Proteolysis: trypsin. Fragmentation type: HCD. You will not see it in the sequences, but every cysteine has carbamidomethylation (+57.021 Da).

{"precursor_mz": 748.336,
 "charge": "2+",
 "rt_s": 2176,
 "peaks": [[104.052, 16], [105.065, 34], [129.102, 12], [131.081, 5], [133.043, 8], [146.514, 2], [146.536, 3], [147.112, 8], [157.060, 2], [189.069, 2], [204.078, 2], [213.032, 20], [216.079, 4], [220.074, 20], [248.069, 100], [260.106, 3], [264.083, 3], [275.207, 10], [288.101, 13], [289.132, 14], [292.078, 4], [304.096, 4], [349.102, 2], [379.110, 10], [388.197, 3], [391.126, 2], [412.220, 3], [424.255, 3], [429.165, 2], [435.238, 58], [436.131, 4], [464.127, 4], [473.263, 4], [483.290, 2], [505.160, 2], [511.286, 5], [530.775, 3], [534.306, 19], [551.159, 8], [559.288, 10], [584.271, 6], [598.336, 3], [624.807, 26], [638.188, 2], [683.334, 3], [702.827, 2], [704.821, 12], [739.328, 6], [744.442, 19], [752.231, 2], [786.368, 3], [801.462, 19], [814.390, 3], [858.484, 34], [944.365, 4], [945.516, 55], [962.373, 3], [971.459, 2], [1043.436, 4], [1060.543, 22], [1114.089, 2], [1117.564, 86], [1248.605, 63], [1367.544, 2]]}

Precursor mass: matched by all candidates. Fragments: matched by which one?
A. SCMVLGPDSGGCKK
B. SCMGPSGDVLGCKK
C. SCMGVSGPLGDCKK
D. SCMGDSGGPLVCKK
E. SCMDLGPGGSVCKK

It's D: SCMGDSGGPLVCKK. How many b and y ions match? 10 for A, 13 for B, 13 for C, 23 for D and 12 for E.

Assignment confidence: 0.99
Fragment annotation:
104.05: imm(M)
129.10: y1-H2O
133.04: imm(C(cam))
147.11: y1
189.07: MG internal
220.07: a2
248.07: b2
260.11: VC internal
264.08: CM-CO internal
275.21: y2
289.13: CK internal
292.08: CM internal
304.10: MGD internal
349.10: CMG internal
379.11: b3
391.13: MGDS internal
435.24: y3
436.13: b4
464.13: CMGD internal
473.26: y9^2+
530.78: y10^2+
534.31: y4
551.16: b5
559.29: y11^2+
598.34: PLVCK internal
624.81: y12^2+
638.19: b6
704.82: y13^2+
739.33: p-H2O^2+
744.44: y6
752.23: b8
801.46: y7
858.48: y8
944.37: b10-H2O
945.52: y9
962.37: b10
1043.44: b11-H2O
1060.54: y10
1117.56: y11
1248.61: y12